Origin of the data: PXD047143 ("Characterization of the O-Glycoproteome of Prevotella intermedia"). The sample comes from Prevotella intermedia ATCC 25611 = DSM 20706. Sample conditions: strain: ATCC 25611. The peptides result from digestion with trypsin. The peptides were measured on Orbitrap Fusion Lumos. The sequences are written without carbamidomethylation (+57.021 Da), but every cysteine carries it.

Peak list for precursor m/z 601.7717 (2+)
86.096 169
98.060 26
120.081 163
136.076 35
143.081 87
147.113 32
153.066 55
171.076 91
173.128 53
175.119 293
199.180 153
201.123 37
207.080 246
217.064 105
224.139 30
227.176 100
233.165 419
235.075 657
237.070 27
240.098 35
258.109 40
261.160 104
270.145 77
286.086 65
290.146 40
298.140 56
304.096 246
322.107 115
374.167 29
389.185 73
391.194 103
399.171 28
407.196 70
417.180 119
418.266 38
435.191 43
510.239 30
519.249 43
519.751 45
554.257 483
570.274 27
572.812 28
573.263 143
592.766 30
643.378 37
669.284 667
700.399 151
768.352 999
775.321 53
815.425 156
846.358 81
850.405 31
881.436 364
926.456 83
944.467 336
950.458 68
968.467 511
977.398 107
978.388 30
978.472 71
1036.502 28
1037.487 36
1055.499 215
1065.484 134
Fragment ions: 175.119 y1; 290.146 y2; 391.194 y3; 554.257 y4; 669.284 y5; 768.352 y6; 881.436 y7; 968.467 y8; 1055.499 y9; 235.075 b2; 322.107 b3; 435.191 b4; 374.167 y3-NH3; 950.458 y8-H2O; 1037.487 y9-H2O; 519.249 y9-H2O^2; 171.076 b2-CH4SO; 217.064 b2-H2O; 258.109 b3-CH4SO; 304.096 b3-H2O; 417.180 b4-H2O; 207.080 a2; 407.196 a4; 592.766 p-H2O^2; 173.128 internal SI-CO; 201.123 internal SI; 86.096 immonium L/I; 136.076 immonium Y; 519.751 y9-H2O^2 M+1
Top candidate: M[Oxidation]SSIVDYTDR [secure]
Intensity explained: 66%
Cleavages seen: 9 of 9
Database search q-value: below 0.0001
From protein: Beta-ketoacyl-[acyl-carrier-protein] synthase III (fabH, A0A2A6EH02)
Species: Prevotella intermedia
Neutral mass: 1201.529 Da
Residues the ladder does not order: none